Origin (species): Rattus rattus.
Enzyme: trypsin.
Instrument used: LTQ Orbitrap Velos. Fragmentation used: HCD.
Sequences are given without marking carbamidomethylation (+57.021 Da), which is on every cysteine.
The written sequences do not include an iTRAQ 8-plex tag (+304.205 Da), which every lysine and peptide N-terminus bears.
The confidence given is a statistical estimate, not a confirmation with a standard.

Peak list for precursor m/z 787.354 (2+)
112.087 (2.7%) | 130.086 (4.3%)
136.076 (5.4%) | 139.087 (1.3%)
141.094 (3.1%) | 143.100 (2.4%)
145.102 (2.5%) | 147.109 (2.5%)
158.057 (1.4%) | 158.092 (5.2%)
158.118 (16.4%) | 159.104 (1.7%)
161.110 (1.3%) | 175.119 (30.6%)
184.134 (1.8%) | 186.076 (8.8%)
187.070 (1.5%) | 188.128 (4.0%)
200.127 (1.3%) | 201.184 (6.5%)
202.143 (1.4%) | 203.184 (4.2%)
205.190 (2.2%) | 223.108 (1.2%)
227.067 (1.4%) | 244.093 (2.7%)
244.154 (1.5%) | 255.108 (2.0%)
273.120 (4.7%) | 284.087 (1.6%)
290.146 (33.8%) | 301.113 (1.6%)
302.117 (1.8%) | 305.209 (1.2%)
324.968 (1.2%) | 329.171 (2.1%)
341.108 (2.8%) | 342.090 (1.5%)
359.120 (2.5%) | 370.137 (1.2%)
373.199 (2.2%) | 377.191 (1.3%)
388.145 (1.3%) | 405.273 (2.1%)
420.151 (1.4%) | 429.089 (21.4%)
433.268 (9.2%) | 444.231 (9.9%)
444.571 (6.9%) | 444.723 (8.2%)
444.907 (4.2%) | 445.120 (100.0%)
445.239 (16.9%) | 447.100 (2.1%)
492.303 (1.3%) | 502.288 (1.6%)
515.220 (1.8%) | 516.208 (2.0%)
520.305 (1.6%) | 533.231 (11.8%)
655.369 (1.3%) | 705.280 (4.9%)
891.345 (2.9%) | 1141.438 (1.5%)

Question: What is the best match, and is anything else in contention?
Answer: QSYGEGDQDDR (very strong)

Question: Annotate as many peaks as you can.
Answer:
- 290.146: y2+
- 175.119: y1+
- 533.231: y4+
- 433.268: b1+
- 136.076: imm. Y
- 158.092: y1-NH3+
- 705.280: y6+
- 273.120: y2-NH3+
- 891.345: y8+
- 112.087: imm. R-NH3
- 244.093: int(GEG)
- 359.120: int(DQD)
- 405.273: a1+
- 516.208: y4-NH3+
- 515.220: y4-H2O+
- 301.113: int(GDQ)
- 502.288: b2-H2O+
- 520.305: b2+
- 1141.438: y10+
- 388.145: y3-NH3+
- 655.369: a3+
- 305.209: cleaved tag

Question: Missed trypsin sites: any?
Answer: The peptide contains none.